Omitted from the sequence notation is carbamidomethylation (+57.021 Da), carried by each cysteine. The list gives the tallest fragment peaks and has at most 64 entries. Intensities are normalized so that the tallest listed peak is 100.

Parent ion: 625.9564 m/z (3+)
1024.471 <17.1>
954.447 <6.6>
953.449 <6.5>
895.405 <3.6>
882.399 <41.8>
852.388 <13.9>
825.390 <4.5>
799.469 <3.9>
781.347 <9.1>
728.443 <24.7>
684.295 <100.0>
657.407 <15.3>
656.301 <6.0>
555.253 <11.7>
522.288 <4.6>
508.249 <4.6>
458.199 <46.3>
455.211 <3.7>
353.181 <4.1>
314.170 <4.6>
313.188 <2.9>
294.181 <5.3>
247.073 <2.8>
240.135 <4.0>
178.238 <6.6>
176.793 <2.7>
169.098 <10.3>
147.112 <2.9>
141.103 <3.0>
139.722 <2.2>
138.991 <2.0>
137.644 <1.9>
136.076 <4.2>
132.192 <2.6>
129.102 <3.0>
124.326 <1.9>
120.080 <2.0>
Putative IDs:
  RDADPEPAAAGGMDIDFK (0.99)
Calculated monoisotopic mass: 1874.8469 Da
Precursor error: +0.3 ppm
Bond coverage: 11 of 17
Protein: Glypican-6 (LOC113493053, A0A7E5VEE9)
Protein's organism: Trichoplusia ni
Measured neutral mass: 1874.847 Da
Residues whose order the peaks leave open: R1-D4, G12-D14, I15-D16
Identified fragments:
b6	684.295
b4	458.199
y8	882.399
y10	1024.471
b8	852.388
b5	555.253
PA internal	169.098
b7	781.347
y9 iso1	954.447
y9	953.449
a6	656.301
y2	294.181
y4	522.288
y7	825.390
PAA internal	240.135
PA-CO internal	141.103
y1-H2O	129.102
y1	147.112
MD internal	247.073
imm(F)	120.080

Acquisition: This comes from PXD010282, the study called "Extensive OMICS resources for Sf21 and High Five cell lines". Species listed for the study: Spodoptera frugiperda and Trichoplusia ni. The sample: strain: High Five; material: cells; extract: tryptic peptides, high pH reversed-phase prefractionated; method: MaxQuant Andromeda peak list, HCD FTMS. The enzyme used for digestion was trypsin. The peak lists were processed by MaxQuant, which moves fragments of known charge to their 1+ m/z.